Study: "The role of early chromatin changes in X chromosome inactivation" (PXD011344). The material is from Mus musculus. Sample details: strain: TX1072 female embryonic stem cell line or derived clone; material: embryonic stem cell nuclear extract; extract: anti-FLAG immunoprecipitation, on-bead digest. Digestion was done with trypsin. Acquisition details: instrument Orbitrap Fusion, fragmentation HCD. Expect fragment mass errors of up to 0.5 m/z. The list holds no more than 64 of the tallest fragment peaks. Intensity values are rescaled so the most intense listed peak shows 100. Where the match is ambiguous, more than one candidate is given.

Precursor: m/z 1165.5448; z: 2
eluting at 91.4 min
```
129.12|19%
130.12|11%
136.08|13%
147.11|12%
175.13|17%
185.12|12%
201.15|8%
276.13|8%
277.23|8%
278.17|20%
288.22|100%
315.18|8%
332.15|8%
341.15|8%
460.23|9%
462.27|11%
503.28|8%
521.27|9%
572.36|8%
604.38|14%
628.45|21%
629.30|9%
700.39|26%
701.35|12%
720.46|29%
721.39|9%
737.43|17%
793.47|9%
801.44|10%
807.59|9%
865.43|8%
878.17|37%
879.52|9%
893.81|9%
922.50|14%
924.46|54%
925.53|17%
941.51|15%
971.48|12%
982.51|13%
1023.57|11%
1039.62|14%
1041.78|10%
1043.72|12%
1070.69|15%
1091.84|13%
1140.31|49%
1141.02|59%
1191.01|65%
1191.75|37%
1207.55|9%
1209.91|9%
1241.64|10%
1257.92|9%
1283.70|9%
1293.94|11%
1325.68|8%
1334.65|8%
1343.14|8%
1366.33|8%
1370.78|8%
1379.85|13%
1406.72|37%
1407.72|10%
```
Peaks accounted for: {"y1 +R": 175.13, "y2 +I": 288.22, "y4 +GD": 460.23, "y7 +GFE": 793.47, "y8 +M": 924.46, "y9 +D": 1039.62, "y11 +MI": 1283.70, "y12++ +R": 720.46, "y15++ +EAD": 878.17, "b2 +YL": 277.23, "b12": 1406.72, "y5-NH3": 572.36, "y8 isotope": 925.53, "b12 isotope": 1407.72}
Proposed peptides: {"YLALDEADRMIDMGFEGDIR": "near certain, 99%"}
Elemental formula: C100H156N26O34S2
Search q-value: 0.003
Protein's organism: Mus musculus